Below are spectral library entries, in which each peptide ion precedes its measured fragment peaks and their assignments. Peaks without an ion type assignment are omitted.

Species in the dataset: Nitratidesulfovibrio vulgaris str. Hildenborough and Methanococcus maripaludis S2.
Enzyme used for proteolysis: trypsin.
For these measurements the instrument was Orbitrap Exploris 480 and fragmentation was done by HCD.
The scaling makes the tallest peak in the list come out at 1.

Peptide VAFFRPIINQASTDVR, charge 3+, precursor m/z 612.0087
m/z: 274.189; intensity: 1.00; ann: y2+ / m/z: 832.457; intensity: 0.95; ann: y14++ / m/z: 577.297; intensity: 0.61; ann: y5+ / m/z: 143.118; intensity: 0.53; ann: a2+
m/z: 648.334; intensity: 0.51; ann: y6+ / m/z: 868.472; intensity: 0.50; ann: y15++ M+1 / m/z: 171.113; intensity: 0.43; ann: b2+ / m/z: 867.973; intensity: 0.40; ann: y15++
m/z: 120.081; intensity: 0.36; ann: immonium F / m/z: 823.937; intensity: 0.26; ann: y14-NH3++ / m/z: 831.491; intensity: 0.23; ann: b7+ / m/z: 758.919; intensity: 0.23; ann: y13++
m/z: 944.577; intensity: 0.23; ann: b8+ / m/z: 890.437; intensity: 0.19; ann: y8+ / m/z: 859.460; intensity: 0.17; ann: y15-NH3++ / m/z: 776.393; intensity: 0.16; ann: y7+
m/z: 1058.623; intensity: 0.16; ann: b9+ / m/z: 175.120; intensity: 0.15; ann: y1+ / m/z: 621.352; intensity: 0.10; ann: b5+ / m/z: 490.259; intensity: 0.10; ann: y4+
m/z: 1213.653; intensity: 0.09; ann: y11+ / m/z: 803.500; intensity: 0.09; ann: a7+ / m/z: 101.071; intensity: 0.08; ann: immonium Q / m/z: 685.382; intensity: 0.08; ann: y12++
m/z: 451.246; intensity: 0.08; ann: internal-FFR / m/z: 243.110; intensity: 0.07; ann: internal-NQ / m/z: 750.404; intensity: 0.06; ann: y13-NH3++ / m/z: 593.842; intensity: 0.05; ann: b10++
m/z: 389.216; intensity: 0.05; ann: y3+
Confidence: 99%

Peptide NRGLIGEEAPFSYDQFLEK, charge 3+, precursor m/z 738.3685
m/z: 940.487; intensity: 1.00; ann: b9+ / m/z: 869.450; intensity: 0.84; ann: b8+ / m/z: 1029.492; intensity: 0.62; ann: y8+ / m/z: 637.310; intensity: 0.55; ann: y10++
m/z: 1273.613; intensity: 0.50; ann: y10+ / m/z: 740.406; intensity: 0.41; ann: b7+ / m/z: 912.493; intensity: 0.36; ann: a9+ / m/z: 554.342; intensity: 0.35; ann: b5+
m/z: 942.467; intensity: 0.33; ann: y7+ / m/z: 217.134; intensity: 0.32; ann: internal-PF-CO / m/z: 1176.559; intensity: 0.27; ann: y9+ / m/z: 102.055; intensity: 0.21; ann: immonium E
m/z: 779.397; intensity: 0.20; ann: y6+ / m/z: 245.129; intensity: 0.18; ann: internal-PF / m/z: 841.456; intensity: 0.14; ann: a8+ / m/z: 611.363; intensity: 0.14; ann: b6+
m/z: 187.072; intensity: 0.13; ann: internal-GE / m/z: 332.161; intensity: 0.12; ann: internal-PFS / m/z: 120.081; intensity: 0.12; ann: immonium F / m/z: 628.307; intensity: 0.11; ann: y10-H2O++
m/z: 536.310; intensity: 0.11; ann: y4+ / m/z: 129.103; intensity: 0.11; ann: y1-H2O+ / m/z: 664.368; intensity: 0.10; ann: y5+ / m/z: 441.259; intensity: 0.10; ann: b4+
m/z: 435.228; intensity: 0.10; ann: b8++ / m/z: 147.113; intensity: 0.10; ann: y1+ / m/z: 316.115; intensity: 0.08; ann: internal-GEE / m/z: 389.239; intensity: 0.08; ann: y3+
m/z: 136.076; intensity: 0.08; ann: immonium Y / m/z: 276.159; intensity: 0.07; ann: y2+ / m/z: 258.144; intensity: 0.07; ann: y2-H2O+ / m/z: 610.252; intensity: 0.06; ann: internal-PFSYD
m/z: 526.348; intensity: 0.06; ann: a5+ / m/z: 647.342; intensity: 0.05; ann: y5-NH3+ / m/z: 1255.595; intensity: 0.05; ann: y10-H2O+ / m/z: 627.319; intensity: 0.05; ann: b12-H2O++
Confidence: 99%

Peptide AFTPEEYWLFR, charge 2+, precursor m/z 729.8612
m/z: 1139.557; intensity: 1.00; ann: y8+ / m/z: 570.282; intensity: 0.51; ann: y8++ / m/z: 219.114; intensity: 0.38; ann: b2+ / m/z: 913.462; intensity: 0.38; ann: y6+
m/z: 191.119; intensity: 0.35; ann: a2+ / m/z: 1042.504; intensity: 0.33; ann: y7+ / m/z: 120.081; intensity: 0.26; ann: immonium F / m/z: 784.417; intensity: 0.24; ann: y5+
m/z: 621.355; intensity: 0.16; ann: y4+ / m/z: 1240.603; intensity: 0.15; ann: y9+ / m/z: 611.801; intensity: 0.14; ann: y9-H2O++ / m/z: 227.104; intensity: 0.13; ann: internal-PE
m/z: 320.162; intensity: 0.12; ann: b3+ / m/z: 199.109; intensity: 0.12; ann: internal-TP / m/z: 175.120; intensity: 0.11; ann: y1+ / m/z: 435.273; intensity: 0.09; ann: y3+
m/z: 356.147; intensity: 0.09; ann: internal-PEE / m/z: 136.076; intensity: 0.09; ann: immonium Y / m/z: 620.808; intensity: 0.08; ann: y9++ / m/z: 322.189; intensity: 0.06; ann: y2+
m/z: 561.277; intensity: 0.05; ann: y8-H2O++
Confidence: 99%